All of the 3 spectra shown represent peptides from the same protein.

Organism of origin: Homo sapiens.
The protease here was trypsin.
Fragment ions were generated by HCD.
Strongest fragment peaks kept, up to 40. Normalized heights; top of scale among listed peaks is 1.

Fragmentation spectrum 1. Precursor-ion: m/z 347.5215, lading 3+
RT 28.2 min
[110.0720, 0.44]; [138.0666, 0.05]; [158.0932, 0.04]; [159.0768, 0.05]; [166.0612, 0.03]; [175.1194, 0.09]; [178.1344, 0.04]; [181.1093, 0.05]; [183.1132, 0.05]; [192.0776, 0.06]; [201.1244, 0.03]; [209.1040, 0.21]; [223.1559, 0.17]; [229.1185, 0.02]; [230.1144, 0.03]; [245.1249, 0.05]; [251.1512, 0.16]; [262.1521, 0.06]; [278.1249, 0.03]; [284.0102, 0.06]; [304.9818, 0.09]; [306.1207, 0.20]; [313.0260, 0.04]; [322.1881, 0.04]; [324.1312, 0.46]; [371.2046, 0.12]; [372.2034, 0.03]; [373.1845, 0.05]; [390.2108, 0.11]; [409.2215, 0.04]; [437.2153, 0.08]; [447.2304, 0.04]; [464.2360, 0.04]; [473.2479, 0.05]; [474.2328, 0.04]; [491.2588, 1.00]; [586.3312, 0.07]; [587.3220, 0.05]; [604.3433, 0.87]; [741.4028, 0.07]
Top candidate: IDAHITQSR [99%]
Annotated peaks: y4 491.2588, y5 604.3433, internal DAH 324.1312, imm H 110.0720, internal AH 209.1040, internal HI-28 223.1559, internal HI 251.1512, y6(2+) 371.2046, y3 390.2108, y1 175.1194, b4 437.2153, y6 741.4028, y5-18 586.3312, y2 262.1521, y4-18 473.2479, y5-17 587.3220, internal AH-28 181.1093, y3-17 373.1845, y2-17 245.1249, y4-17 474.2328, a4 409.2215, internal AHI 322.1881, y1-17 158.0932, y8(2+) 464.2360, y3-18 372.2034, a2 201.1244, internal TQ 230.1144, b2 229.1185

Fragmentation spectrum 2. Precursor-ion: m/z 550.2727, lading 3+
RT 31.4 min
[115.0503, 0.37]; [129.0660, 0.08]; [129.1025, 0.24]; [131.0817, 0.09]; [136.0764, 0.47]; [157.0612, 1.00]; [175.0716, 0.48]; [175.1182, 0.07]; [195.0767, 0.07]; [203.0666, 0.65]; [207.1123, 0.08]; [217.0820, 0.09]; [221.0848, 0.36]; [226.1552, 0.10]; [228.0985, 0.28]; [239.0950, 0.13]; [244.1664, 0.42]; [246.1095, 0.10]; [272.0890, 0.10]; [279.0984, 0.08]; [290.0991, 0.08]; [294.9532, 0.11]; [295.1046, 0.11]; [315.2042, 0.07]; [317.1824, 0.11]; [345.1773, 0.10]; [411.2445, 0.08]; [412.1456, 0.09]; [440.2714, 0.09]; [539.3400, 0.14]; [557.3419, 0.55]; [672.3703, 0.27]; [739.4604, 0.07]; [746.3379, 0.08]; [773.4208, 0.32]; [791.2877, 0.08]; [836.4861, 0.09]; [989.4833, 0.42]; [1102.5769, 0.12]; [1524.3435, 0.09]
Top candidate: SDSSAVLSETN[+0.9840]NKAPK [95%]
Annotated peaks: b2 203.0666, y5 557.3419, a2 175.0716, y2 244.1664, y7 773.4208, internal SSA-18 228.0985, y6 672.3703, y1-18 129.1025, y10 1102.5769, internal SSAV 345.1773, b3-18 272.0890, internal SSA 246.1095, y2-18 226.1552, internal SE 217.0820, b3 290.0991, y3 315.2042

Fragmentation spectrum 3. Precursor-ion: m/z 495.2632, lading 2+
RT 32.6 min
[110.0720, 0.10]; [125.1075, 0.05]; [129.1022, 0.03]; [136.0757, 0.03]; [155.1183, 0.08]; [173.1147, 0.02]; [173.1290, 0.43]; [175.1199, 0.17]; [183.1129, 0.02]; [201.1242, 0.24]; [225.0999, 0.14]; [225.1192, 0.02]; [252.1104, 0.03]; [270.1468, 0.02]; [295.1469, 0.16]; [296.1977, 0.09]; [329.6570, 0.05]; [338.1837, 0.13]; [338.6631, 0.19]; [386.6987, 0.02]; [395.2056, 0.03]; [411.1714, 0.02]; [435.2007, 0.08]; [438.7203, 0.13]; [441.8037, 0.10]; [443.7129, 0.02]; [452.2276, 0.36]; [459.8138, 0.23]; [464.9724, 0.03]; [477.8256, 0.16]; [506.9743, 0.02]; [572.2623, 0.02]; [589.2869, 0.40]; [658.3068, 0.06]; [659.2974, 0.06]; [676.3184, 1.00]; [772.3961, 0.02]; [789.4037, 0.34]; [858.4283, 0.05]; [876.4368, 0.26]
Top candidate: LSLSHNYR [99%]
Annotated peaks: y5 676.3184, a2 173.1290, y4 589.2869, y3 452.2276, y6 789.4037, y7 876.4368, b2 201.1242, y5(2+) 338.6631, y1 175.1199, y4(2+) 295.1469, internal SH 225.0999, y2 338.1837, y7(2+) 438.7203, imm H 110.0720, b3-18 296.1977, y3-17 435.2007, y5-18 658.3068, y5-17 659.2974, y7-18 858.4283, y5-18(2+) 329.6570, imm Y 136.0757, y6(2+) 395.2056, internal HN 252.1104, y4-17 572.2623, b2-18 183.1129

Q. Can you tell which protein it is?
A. Uncharacterized protein C5orf34 (C5orf34, Q96MH7).

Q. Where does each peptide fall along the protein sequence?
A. SDSSAVLSETNNKAPK (155-170), IDAHITQSR (271-279), LSLSHNYR (425-432).

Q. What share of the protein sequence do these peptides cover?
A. Sequence coverage: 33/638 residues, 5%.